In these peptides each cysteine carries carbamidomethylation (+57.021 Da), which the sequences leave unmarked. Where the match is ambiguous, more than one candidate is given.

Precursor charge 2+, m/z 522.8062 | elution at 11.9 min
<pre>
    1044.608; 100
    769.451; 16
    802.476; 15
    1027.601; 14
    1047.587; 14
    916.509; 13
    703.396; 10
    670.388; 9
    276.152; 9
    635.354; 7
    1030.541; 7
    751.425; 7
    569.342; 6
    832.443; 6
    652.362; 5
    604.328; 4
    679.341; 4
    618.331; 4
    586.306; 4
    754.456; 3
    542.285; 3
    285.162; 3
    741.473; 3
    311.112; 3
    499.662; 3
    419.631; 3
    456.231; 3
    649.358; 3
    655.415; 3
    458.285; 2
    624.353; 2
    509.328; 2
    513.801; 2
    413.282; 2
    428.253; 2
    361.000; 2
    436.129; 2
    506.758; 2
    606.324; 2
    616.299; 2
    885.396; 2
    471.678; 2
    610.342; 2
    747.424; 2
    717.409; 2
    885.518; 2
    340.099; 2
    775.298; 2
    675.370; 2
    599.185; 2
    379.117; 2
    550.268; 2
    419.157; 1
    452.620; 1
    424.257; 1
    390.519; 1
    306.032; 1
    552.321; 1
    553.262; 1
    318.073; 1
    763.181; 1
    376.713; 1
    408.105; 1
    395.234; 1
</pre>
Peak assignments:
- y2, 276.152
- y5, 604.328
- y6, 703.396
- y7, 802.476
- y8, 916.509
- b5, 569.342
- b6, 670.388
- b7, 769.451
- b4-NH3, 424.257
- b5-NH3, 552.321
- b7-NH3^2, 376.713
- precursor-H2O^2, 513.801
- precursor, 1044.608
- int. VVQT, 428.253
Best match: KNVVQTVKE, secure
Elemental formula: C45H81N13O15
Share of listed intensity explained: 56%
Cleavages seen: 7 of 8
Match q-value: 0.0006
From protein: Hydrophobe/amphiphile efflux-1 (HAE1) family protein (SAMN05444388_104359, A0A1M5MZ37)

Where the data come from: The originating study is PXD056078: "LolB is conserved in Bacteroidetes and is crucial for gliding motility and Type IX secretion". The sample was obtained from Flavobacterium johnsoniae. Digestion of the proteins employed trypsin. The instrument in this experiment was timsTOF Pro.